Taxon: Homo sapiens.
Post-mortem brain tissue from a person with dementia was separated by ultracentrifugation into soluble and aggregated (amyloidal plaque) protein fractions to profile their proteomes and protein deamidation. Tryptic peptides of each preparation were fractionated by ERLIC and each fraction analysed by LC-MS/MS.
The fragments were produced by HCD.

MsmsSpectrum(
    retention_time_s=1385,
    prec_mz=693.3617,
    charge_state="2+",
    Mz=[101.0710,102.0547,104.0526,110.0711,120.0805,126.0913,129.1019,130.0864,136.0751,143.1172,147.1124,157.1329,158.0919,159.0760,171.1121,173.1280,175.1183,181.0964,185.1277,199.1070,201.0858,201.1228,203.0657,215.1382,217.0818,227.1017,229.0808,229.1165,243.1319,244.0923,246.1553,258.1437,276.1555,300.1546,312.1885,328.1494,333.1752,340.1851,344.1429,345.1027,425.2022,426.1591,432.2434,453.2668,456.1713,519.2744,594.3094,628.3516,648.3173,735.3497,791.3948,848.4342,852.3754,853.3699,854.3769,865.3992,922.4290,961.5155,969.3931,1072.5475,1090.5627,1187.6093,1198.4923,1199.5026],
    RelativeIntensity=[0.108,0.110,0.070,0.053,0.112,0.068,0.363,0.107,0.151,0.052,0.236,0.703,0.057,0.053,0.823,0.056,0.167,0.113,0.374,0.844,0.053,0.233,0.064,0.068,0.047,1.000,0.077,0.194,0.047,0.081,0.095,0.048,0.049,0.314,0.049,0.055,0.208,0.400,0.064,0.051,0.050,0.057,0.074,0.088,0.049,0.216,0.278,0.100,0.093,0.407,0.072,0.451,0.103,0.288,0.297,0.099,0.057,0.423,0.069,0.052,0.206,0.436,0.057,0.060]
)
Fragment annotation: 147.1124 y1 +K, 276.1555 y2 +E, 333.1752 y3 +G, 432.2434 y4 +V, 519.2744 y5 +S, 648.3173 y6 +E, 735.3497 y7 +S, 848.4342 y8 +L, 961.5155 y9 +I, 1090.5627 y10 +E, 1187.6093 y11 +P, 594.3094 y11 2+, 199.1070 b2 +PT, 425.2022 b4 +PE, 129.1019 y1-H2O, 130.0864 y1-NH3, 258.1437 y2-H2O, 1072.5475 y10-H2O, 181.0964 b2-H2O, 171.1121 a2, 173.1280 int(LS-CO), 201.1228 int(LS), 215.1382 int(EI-CO), 217.0818 int(SE), 227.1017 int(PE), 243.1319 int(EI), 328.1494 int(TPE), 340.1851 int(PEI), 453.2668 int(PEIL), 102.0547 imm E
Peptide call: PTPEILSESVGEK
How sure: confident, 99%
Modified residues: none
Formula: C60H100N14O23
Theoretical neutral mass: 1384.7086 Da
Precursor mass error: +0.2 ppm
Protein match: Proline-rich transmembrane protein 2 (PRRT2, Q7Z6L0)
Location: 166-178
Species: Homo sapiens
Observed mass: 1384.709 Da